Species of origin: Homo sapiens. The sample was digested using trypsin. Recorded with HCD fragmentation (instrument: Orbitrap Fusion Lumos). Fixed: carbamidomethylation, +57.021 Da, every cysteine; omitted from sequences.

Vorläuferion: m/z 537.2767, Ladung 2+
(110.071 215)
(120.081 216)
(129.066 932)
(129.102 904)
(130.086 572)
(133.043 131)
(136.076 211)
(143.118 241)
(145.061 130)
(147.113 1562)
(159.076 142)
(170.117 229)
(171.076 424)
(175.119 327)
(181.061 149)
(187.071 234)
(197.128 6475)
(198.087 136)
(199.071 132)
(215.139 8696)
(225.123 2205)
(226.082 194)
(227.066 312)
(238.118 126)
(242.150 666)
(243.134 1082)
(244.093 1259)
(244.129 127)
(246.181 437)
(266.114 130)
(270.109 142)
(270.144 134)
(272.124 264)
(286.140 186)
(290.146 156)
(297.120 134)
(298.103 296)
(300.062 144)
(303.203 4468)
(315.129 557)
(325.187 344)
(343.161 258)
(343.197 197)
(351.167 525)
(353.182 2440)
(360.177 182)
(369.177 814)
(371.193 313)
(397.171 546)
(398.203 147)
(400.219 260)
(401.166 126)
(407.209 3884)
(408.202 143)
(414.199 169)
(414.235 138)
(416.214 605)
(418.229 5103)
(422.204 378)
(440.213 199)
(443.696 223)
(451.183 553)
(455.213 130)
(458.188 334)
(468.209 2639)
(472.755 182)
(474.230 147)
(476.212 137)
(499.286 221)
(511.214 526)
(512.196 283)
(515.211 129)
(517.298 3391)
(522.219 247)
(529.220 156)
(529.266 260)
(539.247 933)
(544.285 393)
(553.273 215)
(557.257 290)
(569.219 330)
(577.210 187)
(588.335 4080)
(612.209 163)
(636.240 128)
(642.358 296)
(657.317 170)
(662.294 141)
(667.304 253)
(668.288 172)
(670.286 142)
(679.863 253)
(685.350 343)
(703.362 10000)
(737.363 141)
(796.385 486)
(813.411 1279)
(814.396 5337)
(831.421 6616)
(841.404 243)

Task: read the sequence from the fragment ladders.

The precursor's neutral mass is 1072.539 Da, given m/z 537.2767 and charge 2+.

y series, read from the C-terminus, starting from water plus a proton (19.018):
y1 147.113: +128.095 = K
y2 246.181: +99.068 = V
y3 303.203: +57.022 = G
y4 418.229: +115.026 = perhaps D
y5 517.298: +99.069 = V
y6 588.335: +71.037 = A
y7 703.362: +115.027 = perhaps D
y8 831.421: +128.059 = Q
Spacing between the final y ion and MH+: 242.13 = perhaps E + L/I, or K + N (order unknown)

b series from the N-terminal end, starting value H+ (1.007):
b2 243.134: +242.127 = perhaps E + L/I, or K + N (order unknown)
b3 371.193: +128.059 = Q
b? 557.257: +186.064 = perhaps W, or A + D, or E + G (order unknown)

The steps fix <gap 242.127>Q<gap 115.027>AV<gap 115.026>GVK, where a mass stands for residues that they leave open.

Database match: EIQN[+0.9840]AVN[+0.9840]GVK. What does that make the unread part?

Gap 242.127 -> EI (242.127)
Gap 115.027 -> N[+0.9840] (115.027)
Gap 115.026 -> N[+0.9840] (115.027)
Peptide mass: 1072.540 Da (calculated).

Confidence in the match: very high
Ion assignments: 129.10 [y1-H2O+]; 130.09 [y1-NH3+]; 147.11 [y1+]; 159.08 [int. N[+0.9840]A-CO]; 187.07 [int. N[+0.9840]A]; 215.14 [a2+]; 225.12 [b2-H2O+]; 242.15 [int. IQ]; 243.13 [b2+]; 244.09 [int. QN[+0.9840]]; 246.18 [y2+]; 272.12 [int. VN[+0.9840]G]; 286.14 [int. N[+0.9840]AV]; 303.20 [y3+]; 315.13 [int. QN[+0.9840]A]; 343.16 [int. AVN[+0.9840]G]; 343.20 [a3+]; 353.18 [b3-H2O+]; 371.19 [b3+]; 400.22 [y4-H2O+]; 401.17 [int. N[+0.9840]AVN[+0.9840]]; 414.20 [int. QN[+0.9840]AV]; 416.21 [y8++]; 418.23 [y4+]; 468.21 [b4-H2O+]; 472.76 [y9++]; 517.30 [y5+]; 539.25 [b5-H2O+]; 557.26 [b5+]; 588.34 [y6+]; 703.36 [y7+]; 814.40 [y8-NH3+]; 831.42 [y8+]